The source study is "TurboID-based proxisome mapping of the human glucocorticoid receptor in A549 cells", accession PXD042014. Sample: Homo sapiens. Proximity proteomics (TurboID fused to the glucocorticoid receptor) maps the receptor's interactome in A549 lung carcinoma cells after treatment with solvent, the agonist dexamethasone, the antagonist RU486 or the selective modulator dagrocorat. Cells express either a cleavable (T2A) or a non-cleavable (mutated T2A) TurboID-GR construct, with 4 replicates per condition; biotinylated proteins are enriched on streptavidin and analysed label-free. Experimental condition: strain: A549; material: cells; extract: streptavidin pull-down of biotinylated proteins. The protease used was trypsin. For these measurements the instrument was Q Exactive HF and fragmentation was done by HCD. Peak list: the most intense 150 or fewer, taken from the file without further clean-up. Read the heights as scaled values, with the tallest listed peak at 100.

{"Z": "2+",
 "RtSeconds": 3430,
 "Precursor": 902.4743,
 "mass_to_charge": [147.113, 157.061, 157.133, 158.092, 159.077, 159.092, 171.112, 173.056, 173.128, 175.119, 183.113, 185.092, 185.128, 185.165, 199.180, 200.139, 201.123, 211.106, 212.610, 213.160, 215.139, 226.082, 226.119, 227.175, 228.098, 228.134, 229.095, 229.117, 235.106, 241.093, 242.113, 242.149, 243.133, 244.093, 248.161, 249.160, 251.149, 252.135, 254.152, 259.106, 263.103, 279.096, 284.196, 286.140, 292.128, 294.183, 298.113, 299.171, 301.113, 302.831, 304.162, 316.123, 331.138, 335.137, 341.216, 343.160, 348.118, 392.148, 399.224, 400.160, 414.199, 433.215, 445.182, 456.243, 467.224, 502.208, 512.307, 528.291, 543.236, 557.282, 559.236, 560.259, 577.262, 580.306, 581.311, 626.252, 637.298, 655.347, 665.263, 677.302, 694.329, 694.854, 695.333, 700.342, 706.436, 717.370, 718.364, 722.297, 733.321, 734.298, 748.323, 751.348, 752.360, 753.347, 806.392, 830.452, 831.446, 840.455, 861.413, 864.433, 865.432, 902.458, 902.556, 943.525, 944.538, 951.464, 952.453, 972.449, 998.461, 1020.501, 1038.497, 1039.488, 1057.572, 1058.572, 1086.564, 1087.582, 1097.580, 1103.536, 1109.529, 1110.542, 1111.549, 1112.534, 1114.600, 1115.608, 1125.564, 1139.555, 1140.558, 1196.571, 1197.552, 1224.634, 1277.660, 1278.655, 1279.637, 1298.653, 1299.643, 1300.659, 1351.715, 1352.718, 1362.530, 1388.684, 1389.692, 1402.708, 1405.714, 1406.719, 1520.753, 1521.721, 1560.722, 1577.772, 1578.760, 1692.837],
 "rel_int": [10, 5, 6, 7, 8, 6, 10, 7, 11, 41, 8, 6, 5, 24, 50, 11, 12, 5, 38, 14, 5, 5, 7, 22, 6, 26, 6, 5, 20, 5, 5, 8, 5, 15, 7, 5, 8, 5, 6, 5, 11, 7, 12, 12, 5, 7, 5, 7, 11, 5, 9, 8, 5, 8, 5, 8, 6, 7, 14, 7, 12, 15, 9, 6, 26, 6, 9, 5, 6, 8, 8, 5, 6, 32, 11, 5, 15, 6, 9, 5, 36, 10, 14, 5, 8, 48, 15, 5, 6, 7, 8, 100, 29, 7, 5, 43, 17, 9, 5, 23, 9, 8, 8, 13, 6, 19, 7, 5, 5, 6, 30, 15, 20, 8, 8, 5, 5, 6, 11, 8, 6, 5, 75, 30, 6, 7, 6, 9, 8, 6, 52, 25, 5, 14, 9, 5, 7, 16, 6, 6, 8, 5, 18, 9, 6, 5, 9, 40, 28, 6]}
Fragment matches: 158.092 = y1-NH3; 175.119 = y1; 199.180 = a2; 227.175 = b2; 284.196 = b3; 286.140 = internal-LGD; 301.113 = internal-GDQ; 304.162 = y2; 335.137 = internal-YGN; 341.216 = internal-NIL; 399.224 = b4; 414.199 = internal-LGDQ; 467.224 = y3; 580.306 = y4; 581.311 = y4 M+1; 694.854 = y11-NH3 2+; 700.342 = y5-NH3; 717.370 = y5; 830.452 = y6; 861.413 = b8; 943.525 = y7; 1057.572 = y8; 1058.572 = y8 M+1; 1087.582 = b10; 1097.580 = y9-NH3; 1114.600 = y9; 1115.608 = y9 M+1; 1224.634 = b11; 1277.660 = y10; 1278.655 = y10 M+1; 1388.684 = y11-NH3; 1389.692 = y11-NH3 M+1; 1405.714 = y11; 1406.719 = y11 M+1; 1520.753 = y12; 1577.772 = y13
Interpretation: ILGDQYGNILHLYER
Estimated confidence: 99%
Alternative assignments: nothing close
Modified residues: none; Elemental formula: C82H126N22O24; Calculated mass: 1802.9315 Da; Mass error: +1.4 ppm; Intensity explained: 38%; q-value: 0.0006; Species: Homo sapiens; Neutral mass: 1802.934 Da; Specificity: one end was not made by the enzyme